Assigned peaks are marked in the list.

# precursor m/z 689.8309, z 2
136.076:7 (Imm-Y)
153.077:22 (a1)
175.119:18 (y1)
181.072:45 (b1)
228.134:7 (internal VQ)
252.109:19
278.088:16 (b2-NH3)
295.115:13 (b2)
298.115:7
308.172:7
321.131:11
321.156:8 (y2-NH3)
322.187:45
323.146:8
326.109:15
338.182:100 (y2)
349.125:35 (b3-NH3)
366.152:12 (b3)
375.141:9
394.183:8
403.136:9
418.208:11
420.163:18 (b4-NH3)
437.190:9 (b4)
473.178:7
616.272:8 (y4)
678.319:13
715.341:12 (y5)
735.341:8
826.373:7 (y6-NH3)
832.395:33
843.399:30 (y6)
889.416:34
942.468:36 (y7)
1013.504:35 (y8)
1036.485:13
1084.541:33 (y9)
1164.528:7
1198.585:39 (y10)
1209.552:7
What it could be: {"(+43.01)-HNAAVQVYDYR": "secure"}
Modified residues: carbamylation on the N-terminus
Formula: C60H87N19O19
Calculated monoisotopic mass: 1377.6426 Da
Mass error: +3.4 ppm
Matched intensity: 65%
Organism: Homo sapiens
Observed mass: 1377.647 Da

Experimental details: Material from Homo sapiens was analysed. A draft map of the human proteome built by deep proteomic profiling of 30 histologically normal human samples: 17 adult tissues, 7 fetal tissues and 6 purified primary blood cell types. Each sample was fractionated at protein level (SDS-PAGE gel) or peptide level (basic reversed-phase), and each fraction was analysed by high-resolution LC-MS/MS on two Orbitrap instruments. Experimental condition: clinical group: histologically normal; time: adult; material: CD4+ T cells; extract: basic reversed-phase peptide fractionation; method: basic reversed-phase fractionation, LTQ Orbitrap Elite; fraction: 18. MS2 fragmentation method: HCD.